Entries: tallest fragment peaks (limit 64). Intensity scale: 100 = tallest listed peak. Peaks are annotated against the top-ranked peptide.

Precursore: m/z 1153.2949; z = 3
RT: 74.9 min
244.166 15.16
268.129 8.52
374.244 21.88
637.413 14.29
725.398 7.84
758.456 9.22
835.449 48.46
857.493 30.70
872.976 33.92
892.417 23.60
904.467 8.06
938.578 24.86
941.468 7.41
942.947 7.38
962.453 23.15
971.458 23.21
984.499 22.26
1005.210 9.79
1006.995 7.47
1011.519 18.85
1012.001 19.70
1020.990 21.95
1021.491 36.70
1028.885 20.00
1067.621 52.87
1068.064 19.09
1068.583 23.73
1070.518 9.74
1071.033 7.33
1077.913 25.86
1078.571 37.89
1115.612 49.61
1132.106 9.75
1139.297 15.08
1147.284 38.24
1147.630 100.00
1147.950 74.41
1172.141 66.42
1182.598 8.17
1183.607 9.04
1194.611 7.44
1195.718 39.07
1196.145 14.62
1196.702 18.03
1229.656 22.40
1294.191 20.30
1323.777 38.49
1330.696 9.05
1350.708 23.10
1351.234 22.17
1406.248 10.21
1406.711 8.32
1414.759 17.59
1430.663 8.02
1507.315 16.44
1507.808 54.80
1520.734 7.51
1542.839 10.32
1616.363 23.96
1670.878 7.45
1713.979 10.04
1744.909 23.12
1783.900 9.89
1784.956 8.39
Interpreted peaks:
| m/z | ion |
|---|---|
| 637.413 | y5 |
| 938.578 | y8 +STL |
| 1067.621 | y9 +E |
| 1195.718 | y10 +K |
| 1323.777 | y11 +Q |
| 1713.979 | y14 +YNI |
| 857.493 | y14(2+) |
| 1172.141 | y20(2+) |
| 1229.656 | y21(2+) +D |
| 1294.191 | y22(2+) +E |
| 1350.708 | y23(2+) +L |
| 1414.759 | y24(2+) +Q |
| 1507.315 | y26(2+) +GK |
| 1028.885 | y27(3+) +A |
| 1616.363 | y28(2+) +F |
| 1077.913 | y28(3+) |
| 374.244 | b3 +LIF |
| 758.456 | b7 |
| 1115.612 | b10 +LED |
| 1542.839 | b14 |
| 1744.909 | b16 +SD |
| 872.976 | b16(2+) |
| 1011.519 | b18(2+) +YN |
| 1068.064 | b19(2+) +I |
| 1132.106 | b20(2+) +Q |
| 1196.145 | b21(2+) +K |
| 1406.248 | y24-NH3(2+) |
| 1147.284 | precursor-H2O(3+) |
| 1147.630 | precursor-NH3(3+) |
| 1507.808 | y26(2+) isotope |
Sequences that fit:
* LIFAGKQLEDGRTLSDYNIQKESTLHLVLR - 0.99
Formula: C154H253N43O47 | Monoisotopic mass: 3456.8729 Da | Matched intensity: 60%

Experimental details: The sample material stems from Homo sapiens. Conditions of this sample: material: lung tissue; clinical group: adjacent non-malignant lung tissue; method: nanoLC-MS/MS, Q Exactive Plus, data-dependent, label-free. The proteins underwent trypsin digestion. Fragmentation type: HCD.